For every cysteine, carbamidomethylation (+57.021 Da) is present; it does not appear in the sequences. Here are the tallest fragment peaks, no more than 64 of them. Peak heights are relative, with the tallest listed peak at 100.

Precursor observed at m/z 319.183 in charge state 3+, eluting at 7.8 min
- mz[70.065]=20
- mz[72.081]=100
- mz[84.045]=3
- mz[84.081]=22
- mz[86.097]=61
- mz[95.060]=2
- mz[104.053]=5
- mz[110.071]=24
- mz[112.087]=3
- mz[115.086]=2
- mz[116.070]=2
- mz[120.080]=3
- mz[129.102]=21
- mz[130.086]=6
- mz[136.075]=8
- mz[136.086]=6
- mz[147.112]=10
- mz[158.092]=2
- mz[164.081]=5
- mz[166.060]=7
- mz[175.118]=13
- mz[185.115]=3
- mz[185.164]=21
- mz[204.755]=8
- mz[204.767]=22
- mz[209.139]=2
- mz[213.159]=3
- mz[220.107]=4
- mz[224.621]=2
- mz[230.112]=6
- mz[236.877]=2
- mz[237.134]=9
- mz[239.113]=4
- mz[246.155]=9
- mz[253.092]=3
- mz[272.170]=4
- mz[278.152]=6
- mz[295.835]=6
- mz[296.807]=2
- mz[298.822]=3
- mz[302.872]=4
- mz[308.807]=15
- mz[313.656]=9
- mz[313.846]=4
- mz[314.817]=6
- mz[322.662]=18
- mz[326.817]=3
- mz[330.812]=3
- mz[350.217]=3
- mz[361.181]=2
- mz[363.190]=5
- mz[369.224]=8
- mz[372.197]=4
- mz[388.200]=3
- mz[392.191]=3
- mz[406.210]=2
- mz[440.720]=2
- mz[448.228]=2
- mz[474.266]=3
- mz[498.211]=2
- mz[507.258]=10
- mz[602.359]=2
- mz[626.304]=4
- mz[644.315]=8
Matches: {"VIVHTQMK": "99%"}
Modifications: none; Matched intensity: 65%; Cleavages seen: 6 of 7; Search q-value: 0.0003; Neutral mass: 954.527 Da; Stretches of unproven order: V1-I2
Labelled peaks: 72.081: immonium V, 84.045: immonium Q-NH3, 84.081: immonium K-NH3, 86.097: immonium L/I, 104.053: immonium M, 110.071: immonium H, 129.102: y1-H2O, 130.086: y1-NH3, 147.112: y1, 185.164: a2, 209.139: int. VH-CO, 213.159: b2, 230.112: int. TQ, 237.134: int. VH, 239.113: int. HT, 278.152: y2, 313.656: y5-H2O++, 322.662: y5++, 350.217: int. IVH, 363.190: y6-H2O++, 372.197: y6++, 388.200: y3-H2O, 406.210: y3, 498.211: int. HTQM, 507.258: y4, 626.304: y5-H2O, 644.315: y5

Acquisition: Organism(s): Mus musculus. Conditions of this sample: genotype: wild type; treatment: anti-DBT antibody pull-down. Enzyme used for proteolysis: trypsin. Precursors were fragmented using HCD; instrument: Q Exactive.